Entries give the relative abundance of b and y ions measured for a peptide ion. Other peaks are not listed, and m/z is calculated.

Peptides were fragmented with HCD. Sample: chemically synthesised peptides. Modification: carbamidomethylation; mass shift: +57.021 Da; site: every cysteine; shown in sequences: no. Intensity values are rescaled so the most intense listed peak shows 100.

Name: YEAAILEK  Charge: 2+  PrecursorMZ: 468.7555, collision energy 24
147.113 3 y1
276.155 4 y2
293.113 39 b2
364.150 6 b3
389.239 9 y3
435.187 3 b4
502.324 6 y4
548.271 1 b5
573.361 12 y5
644.398 100 y6
773.440 30 y7

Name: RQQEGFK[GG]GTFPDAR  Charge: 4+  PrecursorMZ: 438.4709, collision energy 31
175.119 10 y1
207.116 3 b3++
229.622 65 y4++
246.156 100 y2
271.638 2 b4++
285.167 12 b2
303.156 3 y5++
361.183 40 y3
413.226 22 b3
458.236 88 y4
494.752 4 b7++
503.259 3 y8++
523.262 3 b8++
526.255 1 b13+++
542.268 17 b4
573.786 6 b9++
576.793 1 y9++
599.290 16 b5
605.304 7 y5
706.352 3 y6
746.358 39 b6
763.373 41 y7
988.496 4 b7
1005.511 1 y8
1045.517 2 b8

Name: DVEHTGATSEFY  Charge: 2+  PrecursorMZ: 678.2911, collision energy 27
182.081 43 y1
215.103 3 b2
329.150 68 y2
406.183 2 b8++
449.699 2 b9++
458.192 1 y3
481.204 6 b4
514.220 4 b10++
582.252 7 b5
587.754 2 b11++
639.273 5 b6
646.272 1 y5
710.310 18 b7
811.358 17 b8
898.390 10 b9
1012.437 1 y9
1027.433 100 b10
1141.480 2 y10
1174.501 29 b11

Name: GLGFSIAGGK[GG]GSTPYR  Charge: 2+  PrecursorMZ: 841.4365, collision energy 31
171.113 6 b2
175.119 4 y1
228.134 14 b3
375.203 4 b4
435.235 20 y3
462.235 6 b5
518.762 3 y9++
536.283 7 y4
554.281 9 y10++
575.319 3 b6
610.823 4 y11++
623.315 5 y5
646.356 1 b7
654.339 9 y12++
680.336 24 y6
727.873 5 y13++
756.384 7 y14++
812.926 2 y15++
922.474 10 y7
979.496 20 y8
1002.537 3 b10
1036.517 86 y9
1059.558 1 b11
1107.554 100 y10
1220.638 23 y11
1247.638 2 b13
1307.670 29 y12
1454.739 2 y13
1511.760 3 y14

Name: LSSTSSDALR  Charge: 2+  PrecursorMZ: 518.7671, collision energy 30
175.119 6 y1
201.123 50 b2
288.155 2 b3
288.203 2 y2
359.240 13 y3
375.193 2 y7++
389.203 1 b4
418.709 2 y8++
474.267 7 y4
561.299 26 y5
648.331 58 y6
749.379 35 y7
836.411 100 y8
923.443 63 y9

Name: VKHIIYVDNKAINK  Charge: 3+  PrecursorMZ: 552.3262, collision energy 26
147.113 6 y1
228.171 25 b2
261.156 6 y2
287.190 1 y5++
296.202 1 b5++
344.211 26 y6++
365.230 6 b3
374.240 2 y3
377.734 3 b6++
401.725 3 y7++
427.268 5 b7++
445.277 9 y4
451.259 4 y8++
478.314 5 b4
484.782 3 b8++
532.790 8 y9++
541.803 1 b9++
573.372 3 y5
589.332 12 y10++
591.398 5 b5
605.851 2 b10++
641.369 5 b11++
645.874 21 y11++
687.415 4 y6
697.911 3 b12++
714.404 100 y12++
754.461 3 b6
754.933 4 b13++
778.451 5 y13++
802.442 8 y7
853.529 2 b7
901.510 3 y8
968.556 7 b8
1064.573 4 y9
1177.658 5 y10

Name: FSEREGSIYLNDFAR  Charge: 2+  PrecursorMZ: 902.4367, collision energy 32
175.119 33 y1
235.108 5 b2
246.156 2 y2
393.224 100 y3
508.251 6 y4
520.251 14 b4
591.793 1 b10++
622.294 11 y5
649.294 9 b5
706.315 8 b6
720.865 37 y12++
735.378 10 y6
785.386 6 y13++
793.348 5 b7
828.902 3 y14++
898.442 29 y7
906.432 14 b8
1011.526 10 y8
1069.495 16 b9
1098.558 9 y9
1155.579 27 y10
1182.579 8 b10
1284.622 21 y11
1296.622 6 b11
1411.649 57 b12